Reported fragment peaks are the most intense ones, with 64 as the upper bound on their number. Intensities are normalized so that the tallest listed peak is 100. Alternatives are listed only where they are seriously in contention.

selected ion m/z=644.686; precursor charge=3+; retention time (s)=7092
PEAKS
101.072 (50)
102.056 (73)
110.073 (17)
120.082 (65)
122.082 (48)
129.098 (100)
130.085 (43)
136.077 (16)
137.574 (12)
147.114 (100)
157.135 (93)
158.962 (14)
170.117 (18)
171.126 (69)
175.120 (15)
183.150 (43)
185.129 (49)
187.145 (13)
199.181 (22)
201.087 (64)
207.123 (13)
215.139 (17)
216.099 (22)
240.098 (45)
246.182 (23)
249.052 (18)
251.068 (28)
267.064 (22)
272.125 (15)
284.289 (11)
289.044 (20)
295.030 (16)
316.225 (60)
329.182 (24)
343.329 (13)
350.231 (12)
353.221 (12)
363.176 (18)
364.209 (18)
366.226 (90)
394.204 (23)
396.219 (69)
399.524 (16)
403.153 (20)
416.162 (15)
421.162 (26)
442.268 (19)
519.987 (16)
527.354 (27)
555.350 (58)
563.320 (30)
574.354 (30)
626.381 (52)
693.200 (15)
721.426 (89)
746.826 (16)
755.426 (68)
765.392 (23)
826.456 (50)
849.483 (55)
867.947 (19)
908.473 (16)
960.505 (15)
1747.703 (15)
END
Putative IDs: {"KAELIAEAEQQFSQIVK": "99%"}
Formula: C86H142N22O28
Monoisotopic mass: 1931.0364 Da
Backbone bonds with an ion: 11 of 16
Neutral mass: 1931.036 Da
Stretches of unproven order: K1-E3, E9-Q10, S13-I15
Identified fragments:
| m/z | ion |
|---|---|
| 147.114 | y_1 |
| 721.426 | y_6 |
| 102.056 | imm(E) |
| 755.426 | b_7 |
| 120.082 | imm(F) |
| 555.350 | b_5 |
| 849.483 | y_7 |
| 626.381 | b_6 |
| 101.072 | imm(Q) |
| 826.456 | b_8 |
| 130.085 | y_1-NH3 |
| 574.354 | y_5 |
| 527.354 | a_5 |
| 329.182 | b_3 |
| 246.182 | y_2 |
| 442.268 | b_4 |
| 272.125 | internal AEA |
| 960.505 | y_8-NH3 |

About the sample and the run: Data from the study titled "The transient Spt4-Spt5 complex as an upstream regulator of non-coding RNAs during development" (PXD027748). The sample derives from Paramecium tetraurelia. Anti-FLAG M2 agarose immunoprecipitation from whole-cell lysates, glycine or 3xFLAG peptide elution; TCEP reduction, MMTS blocking, trypsin digestion; nanoACQUITY RP-18 nano-LC, 160 min ACN gradient, Q Exactive data-dependent MS/MS. Experimental condition: material: whole-cell extract; time: beginning of sexual cycle (meiosis); medium: WGP medium, then starved; extract: anti-FLAG immunoprecipitate. Digestion was done with trypsin. Source instrument: Q Exactive.